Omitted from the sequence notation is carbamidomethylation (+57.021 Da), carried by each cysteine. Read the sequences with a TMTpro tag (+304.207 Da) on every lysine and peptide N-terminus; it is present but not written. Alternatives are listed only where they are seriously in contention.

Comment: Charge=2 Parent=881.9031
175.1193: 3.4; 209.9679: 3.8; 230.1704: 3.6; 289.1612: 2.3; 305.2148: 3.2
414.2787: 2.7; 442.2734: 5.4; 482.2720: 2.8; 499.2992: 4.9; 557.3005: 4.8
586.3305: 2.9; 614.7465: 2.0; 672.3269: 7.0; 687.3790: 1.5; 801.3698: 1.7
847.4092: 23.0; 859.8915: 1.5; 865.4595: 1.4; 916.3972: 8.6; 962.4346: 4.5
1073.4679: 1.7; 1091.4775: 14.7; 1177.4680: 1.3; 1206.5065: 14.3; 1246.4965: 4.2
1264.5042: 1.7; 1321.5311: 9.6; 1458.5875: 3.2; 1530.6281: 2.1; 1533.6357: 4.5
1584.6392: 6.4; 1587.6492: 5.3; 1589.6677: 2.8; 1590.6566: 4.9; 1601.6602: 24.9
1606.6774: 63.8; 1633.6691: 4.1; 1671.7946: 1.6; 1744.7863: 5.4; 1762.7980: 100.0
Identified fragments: y1 at 175.1193, y3 at 289.1612, cleaved tag at 305.2148, a1 at 414.2787, b1 at 442.2734, y5-NH3 at 482.2720, y5 at 499.2992, b2 at 557.3005, y6 at 586.3305, b3 at 672.3269, y7 at 687.3790, b4 at 801.3698, y8 at 847.4092, b5 at 916.3972, y9 at 962.4346, y10-H2O at 1073.4679, y10 at 1091.4775, b7 at 1177.4680, y11 at 1206.5065, b8-H2O at 1246.4965, b8 at 1264.5042, y12 at 1321.5311, precursor at 1762.7980
Sequences that fit:
1. HDDEDCTSPIGGR (99%)
Modifications: only the fixed ones
Backbone bonds with an ion: 10 of 12
From protein: Fibrillin-1 (LOC103048648, A0A9F2WEZ4)

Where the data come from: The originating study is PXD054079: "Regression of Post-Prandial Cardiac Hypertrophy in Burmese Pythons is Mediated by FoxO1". The sample was taken from Python bivittatus. Sample details: material: heart ventricle tissue; mixed: pooled feeding timepoints (TMT multiplex). Digest: trypsin. Instrument used: Q Exactive HF-X. Processing: isotope clusters collapsed and converted to charge 1; other peaks left as measured.